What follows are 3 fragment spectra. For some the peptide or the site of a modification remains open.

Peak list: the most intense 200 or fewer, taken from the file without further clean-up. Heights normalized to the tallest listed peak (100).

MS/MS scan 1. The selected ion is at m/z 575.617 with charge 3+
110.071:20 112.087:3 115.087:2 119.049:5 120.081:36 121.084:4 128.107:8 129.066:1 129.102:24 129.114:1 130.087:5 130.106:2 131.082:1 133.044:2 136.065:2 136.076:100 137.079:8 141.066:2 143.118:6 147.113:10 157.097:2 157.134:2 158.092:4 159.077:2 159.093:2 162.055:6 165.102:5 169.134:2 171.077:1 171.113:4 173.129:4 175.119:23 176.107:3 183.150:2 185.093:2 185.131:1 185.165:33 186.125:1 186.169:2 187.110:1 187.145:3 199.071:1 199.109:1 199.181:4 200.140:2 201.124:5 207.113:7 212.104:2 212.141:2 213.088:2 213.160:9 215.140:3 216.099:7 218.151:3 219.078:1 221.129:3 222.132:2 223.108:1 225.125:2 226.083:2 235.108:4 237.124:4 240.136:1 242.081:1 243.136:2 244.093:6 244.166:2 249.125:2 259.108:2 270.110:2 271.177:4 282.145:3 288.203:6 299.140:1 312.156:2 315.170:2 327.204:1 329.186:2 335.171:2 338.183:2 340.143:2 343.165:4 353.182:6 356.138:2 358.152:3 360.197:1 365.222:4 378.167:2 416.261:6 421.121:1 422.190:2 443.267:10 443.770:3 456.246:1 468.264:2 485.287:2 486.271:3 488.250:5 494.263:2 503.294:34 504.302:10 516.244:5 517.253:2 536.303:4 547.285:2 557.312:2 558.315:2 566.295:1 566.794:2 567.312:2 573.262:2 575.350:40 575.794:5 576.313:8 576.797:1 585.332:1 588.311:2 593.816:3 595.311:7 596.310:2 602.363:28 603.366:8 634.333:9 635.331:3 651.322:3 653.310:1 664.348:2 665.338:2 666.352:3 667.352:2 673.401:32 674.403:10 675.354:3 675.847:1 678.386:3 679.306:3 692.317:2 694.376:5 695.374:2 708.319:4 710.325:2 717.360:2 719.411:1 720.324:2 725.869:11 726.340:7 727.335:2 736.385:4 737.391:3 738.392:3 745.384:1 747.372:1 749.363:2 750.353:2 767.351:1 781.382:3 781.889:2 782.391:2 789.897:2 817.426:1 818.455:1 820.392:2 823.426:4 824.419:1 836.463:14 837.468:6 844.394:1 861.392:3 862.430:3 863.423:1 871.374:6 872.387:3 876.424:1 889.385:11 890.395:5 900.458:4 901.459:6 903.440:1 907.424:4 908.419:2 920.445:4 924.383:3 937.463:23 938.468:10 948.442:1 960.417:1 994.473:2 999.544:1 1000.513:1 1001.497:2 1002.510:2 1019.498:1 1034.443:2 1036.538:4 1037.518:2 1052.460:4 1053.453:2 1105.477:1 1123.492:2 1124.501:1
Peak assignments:
- 175.119: y1 +R
- 288.203: y2 +L
- 416.261: y3 +Q
- 503.294: y4 +S
- 602.363: y5 +V
- 673.401: y6 +A
- 836.463: y7 +Y
- 358.152: b3 +GYH
- 889.385: b8
- 1052.460: b9 +Y
- 1123.492: b10 +A
- 158.092: y1-NH3
- 271.177: y2-NH3
- 485.287: y4-H2O
- 486.271: y4-NH3
- 585.332: y5-NH3
- 818.455: y7-H2O
- 675.354: y12-H2O²⁺
- 675.847: y12-NH3²⁺
- 340.143: b3-H2O
- 708.319: b7-H2O
- 871.374: b8-H2O
- 1034.443: b9-H2O
- 1105.477: b10-H2O
- 710.325: b13-H2O²⁺
- 767.351: b14-NH3²⁺
- 861.392: a8
- 131.082: int(SA-CO)
- 141.066: int(SA-H2O)
- 143.118: int(AV-CO)
- 157.097: int(PS-CO)
- 159.077: int(SA)
- 171.113: int(AV)
- 185.093: int(PS)
- 187.110: int(VS)
- 207.113: int(AY-CO)
- 216.099: int(SQ)
- 235.108: int(AY)
- 110.071: imm. H
- 112.087: imm. R-NH3
- 129.114: imm. R
- 136.076: imm. Y
- 137.079: imm. Y iso1
- 504.302: y4 iso1
- 603.366: y5 iso1
- 674.403: y6 iso1
- 837.468: y7 iso1
- 890.395: b8 iso1
- 1124.501: b10 iso1
Suggested sequence: GYHP[Oxidation]PSAYYAVSQLR (confidence 35%); or GYHPP[Oxidation]SAYYAVSQLR (confidence 35%)
The site of the modification is ambiguous.

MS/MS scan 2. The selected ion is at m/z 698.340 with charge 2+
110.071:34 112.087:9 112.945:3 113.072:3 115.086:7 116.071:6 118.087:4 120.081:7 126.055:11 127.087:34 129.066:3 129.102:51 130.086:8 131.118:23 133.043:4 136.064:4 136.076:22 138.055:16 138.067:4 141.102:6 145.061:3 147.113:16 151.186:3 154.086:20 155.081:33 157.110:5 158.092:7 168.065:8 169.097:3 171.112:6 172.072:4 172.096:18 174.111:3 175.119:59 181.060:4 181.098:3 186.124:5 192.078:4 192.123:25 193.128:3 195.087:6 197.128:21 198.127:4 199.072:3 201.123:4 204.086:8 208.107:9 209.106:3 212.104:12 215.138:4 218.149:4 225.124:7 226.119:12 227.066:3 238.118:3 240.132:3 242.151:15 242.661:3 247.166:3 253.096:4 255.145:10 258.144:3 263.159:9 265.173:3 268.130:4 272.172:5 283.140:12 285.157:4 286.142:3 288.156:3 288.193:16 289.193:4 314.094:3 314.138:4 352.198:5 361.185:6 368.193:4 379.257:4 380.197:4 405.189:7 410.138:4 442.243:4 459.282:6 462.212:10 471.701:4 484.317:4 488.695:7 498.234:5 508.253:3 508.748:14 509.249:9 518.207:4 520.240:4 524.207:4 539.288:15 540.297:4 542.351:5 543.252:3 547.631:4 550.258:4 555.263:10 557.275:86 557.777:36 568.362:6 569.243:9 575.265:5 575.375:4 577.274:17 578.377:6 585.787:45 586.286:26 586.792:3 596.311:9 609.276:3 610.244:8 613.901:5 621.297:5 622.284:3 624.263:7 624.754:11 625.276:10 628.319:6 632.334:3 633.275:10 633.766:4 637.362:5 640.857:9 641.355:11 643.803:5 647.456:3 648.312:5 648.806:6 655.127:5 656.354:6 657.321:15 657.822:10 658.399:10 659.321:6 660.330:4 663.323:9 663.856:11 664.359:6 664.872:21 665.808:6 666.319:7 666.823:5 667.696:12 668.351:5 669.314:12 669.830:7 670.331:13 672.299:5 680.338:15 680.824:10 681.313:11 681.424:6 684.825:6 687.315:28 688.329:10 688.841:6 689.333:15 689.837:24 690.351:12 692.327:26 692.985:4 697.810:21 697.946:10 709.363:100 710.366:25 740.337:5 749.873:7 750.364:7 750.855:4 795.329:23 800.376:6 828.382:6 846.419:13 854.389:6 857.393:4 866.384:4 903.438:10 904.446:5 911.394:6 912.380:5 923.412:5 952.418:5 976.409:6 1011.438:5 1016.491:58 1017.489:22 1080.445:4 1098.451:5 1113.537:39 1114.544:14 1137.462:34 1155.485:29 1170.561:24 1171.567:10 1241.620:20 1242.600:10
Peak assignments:
- 175.119: y1 +R
- 272.172: y2 +P
- 442.243: y4 +P[Oxidation]G
- 539.288: y5 +P
- 596.311: y6 +G
- 709.363: y7 +P[Oxidation]
- 846.419: y8 +H
- 903.438: y9 +G
- 1016.491: y10 +P[Oxidation]
- 508.748: y10²⁺
- 1113.537: y11 +P
- 557.275: y11²⁺
- 1170.561: y12 +G
- 585.787: y12²⁺
- 1241.620: y13 +A
- 621.297: y13²⁺
- 669.830: y14²⁺ +P
- 155.081: b2 +GP
- 226.119: b3 +A
- 283.140: b4 +G
- 380.197: b5 +P
- 550.258: b7 +P[Oxidation]G
- 687.315: b8 +H
- 800.376: b9 +P[Oxidation]
- 857.393: b10 +G
- 157.110: y1-H2O
- 158.092: y1-NH3
- 255.145: y2-NH3
- 692.327: y7-NH3
- 577.274: y12-NH3²⁺
- 208.107: b3-H2O
- 669.314: b8-H2O
- 127.087: a2
- 198.127: a3
- 352.198: a5
- 659.321: a8
- 689.333: p-H2O²⁺
- 689.837: p-NH3²⁺
- 129.066: int(AG)
- 141.102: int(PA-CO)
- 169.097: int(PA)
- 195.087: int(GH)
- 268.130: int(GPP[Oxidation])
- 405.189: int(PP[Oxidation]GH)
- 110.071: imm. H
- 112.087: imm. R-NH3
- 509.249: y10²⁺ iso1
- 557.777: y11²⁺ iso1
- 586.286: y12²⁺ iso1
- 586.792: y12²⁺ iso2
- 660.330: a8 iso1
- 710.366: y7 iso1
- 904.446: y9 iso1
- 1017.489: y10 iso1
- 1114.544: y11 iso1
- 1171.567: y12 iso1
Suggested sequence: GPAGPP[Oxidation]GHP[Oxidation]GPP[Oxidation]GPR (confidence 70%)

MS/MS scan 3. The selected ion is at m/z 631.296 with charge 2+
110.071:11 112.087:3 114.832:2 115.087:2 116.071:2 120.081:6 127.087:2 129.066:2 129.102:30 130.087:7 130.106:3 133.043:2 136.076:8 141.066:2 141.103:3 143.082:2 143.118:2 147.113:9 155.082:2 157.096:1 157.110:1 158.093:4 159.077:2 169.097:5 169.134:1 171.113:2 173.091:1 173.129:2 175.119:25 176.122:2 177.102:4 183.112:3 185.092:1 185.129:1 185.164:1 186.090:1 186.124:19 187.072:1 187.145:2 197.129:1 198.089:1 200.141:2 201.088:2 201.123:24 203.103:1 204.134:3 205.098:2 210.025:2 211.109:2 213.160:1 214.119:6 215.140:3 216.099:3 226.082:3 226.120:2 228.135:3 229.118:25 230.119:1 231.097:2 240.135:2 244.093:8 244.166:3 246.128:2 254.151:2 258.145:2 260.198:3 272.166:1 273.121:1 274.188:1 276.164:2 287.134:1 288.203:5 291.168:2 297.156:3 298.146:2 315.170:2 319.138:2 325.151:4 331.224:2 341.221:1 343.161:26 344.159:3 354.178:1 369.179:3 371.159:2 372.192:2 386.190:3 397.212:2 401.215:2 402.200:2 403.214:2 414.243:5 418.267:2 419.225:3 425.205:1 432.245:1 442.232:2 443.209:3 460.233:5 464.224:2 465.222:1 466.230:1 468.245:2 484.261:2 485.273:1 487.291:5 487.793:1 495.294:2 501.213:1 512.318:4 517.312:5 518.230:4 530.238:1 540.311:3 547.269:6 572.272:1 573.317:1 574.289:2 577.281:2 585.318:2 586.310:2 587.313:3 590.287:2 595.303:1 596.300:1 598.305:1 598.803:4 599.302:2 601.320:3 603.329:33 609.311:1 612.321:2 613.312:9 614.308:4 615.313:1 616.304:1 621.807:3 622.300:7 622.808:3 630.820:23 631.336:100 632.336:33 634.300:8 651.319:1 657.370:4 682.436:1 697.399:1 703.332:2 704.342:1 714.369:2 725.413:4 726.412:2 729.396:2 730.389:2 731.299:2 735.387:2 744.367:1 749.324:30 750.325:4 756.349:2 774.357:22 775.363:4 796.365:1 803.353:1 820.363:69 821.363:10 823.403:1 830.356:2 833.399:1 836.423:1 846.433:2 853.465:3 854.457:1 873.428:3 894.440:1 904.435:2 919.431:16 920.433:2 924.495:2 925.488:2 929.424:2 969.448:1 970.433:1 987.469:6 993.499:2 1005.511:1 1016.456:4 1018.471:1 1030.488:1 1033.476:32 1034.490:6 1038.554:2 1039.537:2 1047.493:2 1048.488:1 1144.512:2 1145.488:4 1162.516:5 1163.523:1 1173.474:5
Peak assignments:
- 175.119: y1 +R
- 403.214: y3 +PM
- 460.233: y4 +G
- 547.269: y5 +S
- 634.300: y6 +S
- 749.324: y7 +S[Formyl]
- 820.363: y8 +A
- 919.431: y9 +V
- 1033.476: y10 +N
- 1162.516: y11 +E
- 229.118: b2 +VE
- 343.161: b3 +N
- 442.232: b4 +V
- 157.110: y1-H2O
- 158.093: y1-NH3
- 386.190: y3-NH3
- 443.209: y4-NH3
- 530.238: y5-NH3
- 1016.456: y10-NH3
- 1144.512: y11-H2O
- 1145.488: y11-NH3
- 211.109: b2-H2O
- 325.151: b3-H2O
- 425.205: b4-NH3
- 201.123: a2
- 315.170: a3
- 127.087: int(GP-CO)
- 143.118: int(VA-CO)
- 155.082: int(GP)
- 159.077: int(AS[Formyl]-CO)
- 171.113: int(VA)
- 186.124: int(NV-CO)
- 187.072: int(AS[Formyl])
- 214.119: int(NV)
- 216.099: int(EN-CO)
- 226.082: int(EN-H2O)
- 244.093: int(EN)
- 112.087: imm. R-NH3
- 176.122: y1 iso1
- 750.325: y7 iso1
- 821.363: y8 iso1
- 920.433: y9 iso1
- 1163.523: y11 iso1
Suggested sequence: VENVAS[Formyl]SSGPMR (confidence 90%)
Share of listed intensity explained: 39%
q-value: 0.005
Organism: Homo sapiens

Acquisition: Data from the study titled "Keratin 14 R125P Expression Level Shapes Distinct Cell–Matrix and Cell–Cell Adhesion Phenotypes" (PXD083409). Organism: Homo sapiens. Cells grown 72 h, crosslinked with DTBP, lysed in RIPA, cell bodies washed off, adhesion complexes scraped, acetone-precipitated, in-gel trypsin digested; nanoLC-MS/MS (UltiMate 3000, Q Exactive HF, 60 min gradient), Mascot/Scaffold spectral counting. Peptides were generated by digestion with trypsin. Run on Q Exactive HF.